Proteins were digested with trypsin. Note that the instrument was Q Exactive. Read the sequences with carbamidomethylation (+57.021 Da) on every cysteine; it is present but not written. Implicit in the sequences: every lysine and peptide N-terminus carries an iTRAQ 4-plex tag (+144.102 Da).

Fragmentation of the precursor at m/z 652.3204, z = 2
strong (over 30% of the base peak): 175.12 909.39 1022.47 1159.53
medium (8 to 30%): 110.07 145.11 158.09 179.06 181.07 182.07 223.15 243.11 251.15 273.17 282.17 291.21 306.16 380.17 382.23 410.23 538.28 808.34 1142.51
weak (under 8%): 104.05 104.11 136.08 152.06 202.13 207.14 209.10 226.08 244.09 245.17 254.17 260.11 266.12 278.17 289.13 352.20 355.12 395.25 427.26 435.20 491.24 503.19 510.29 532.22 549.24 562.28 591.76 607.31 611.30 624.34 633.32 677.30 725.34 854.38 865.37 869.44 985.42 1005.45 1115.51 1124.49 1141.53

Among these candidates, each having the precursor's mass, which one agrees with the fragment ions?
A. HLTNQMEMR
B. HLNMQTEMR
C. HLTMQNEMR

C = HLTMQNEMR.

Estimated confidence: very high, 99%
Identified fragments: y8 (1022.47) | y7 (909.39) | y1 (175.12) | y2 (306.16) | tag ion (145.11) | immonium H (110.07) | y6 (808.34) | b1 (282.17) | y1-NH3 (158.09) | y2-NH3 (289.13) | y4-NH3 (532.22) | b2 (395.25) | y5 (677.30) | y4 (549.24) | a1 (254.17) | immonium M (104.05) | y8-NH3 (1005.45) | y3 (435.20) | y4-H2O++ (266.12) | int. MQNE (503.19) | b6 (869.44)